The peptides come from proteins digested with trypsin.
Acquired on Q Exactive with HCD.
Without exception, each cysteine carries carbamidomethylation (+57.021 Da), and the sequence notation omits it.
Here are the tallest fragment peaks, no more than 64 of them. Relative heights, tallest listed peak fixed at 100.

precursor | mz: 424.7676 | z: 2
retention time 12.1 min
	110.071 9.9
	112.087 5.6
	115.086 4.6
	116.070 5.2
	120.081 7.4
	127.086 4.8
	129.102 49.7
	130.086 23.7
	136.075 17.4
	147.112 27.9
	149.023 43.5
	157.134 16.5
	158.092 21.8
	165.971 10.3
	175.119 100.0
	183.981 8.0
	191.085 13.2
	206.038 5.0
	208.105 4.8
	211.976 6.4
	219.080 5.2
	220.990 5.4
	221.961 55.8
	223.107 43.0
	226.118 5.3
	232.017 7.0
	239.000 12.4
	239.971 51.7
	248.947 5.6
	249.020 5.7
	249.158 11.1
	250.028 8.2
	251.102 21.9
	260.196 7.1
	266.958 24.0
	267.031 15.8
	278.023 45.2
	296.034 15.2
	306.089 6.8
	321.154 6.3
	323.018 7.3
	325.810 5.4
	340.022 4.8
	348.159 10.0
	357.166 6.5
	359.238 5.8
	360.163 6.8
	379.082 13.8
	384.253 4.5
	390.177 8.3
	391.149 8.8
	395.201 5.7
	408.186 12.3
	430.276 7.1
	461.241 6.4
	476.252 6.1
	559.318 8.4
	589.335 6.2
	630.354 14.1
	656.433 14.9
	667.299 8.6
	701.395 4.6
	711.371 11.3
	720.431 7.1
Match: KTM[Oxidation]VLLK - 90%
Theoretical neutral mass: 847.5201 Da
Error: +0.6 ppm
Explained intensity: 15%
Cleavages seen: 4 of 6
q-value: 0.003
Measured neutral mass: 847.521 Da
Stretches of unproven order: T2-V4
Explained peaks: 129.10 [y(1)-H2O] | 130.09 [y(1)-NH3] | 147.11 [y(1)] | 260.20 [y(2)] | 476.25 [b(4)] | 589.34 [b(5)] | 656.43 [y(6)-CH4SO] | 720.43 [y(6)]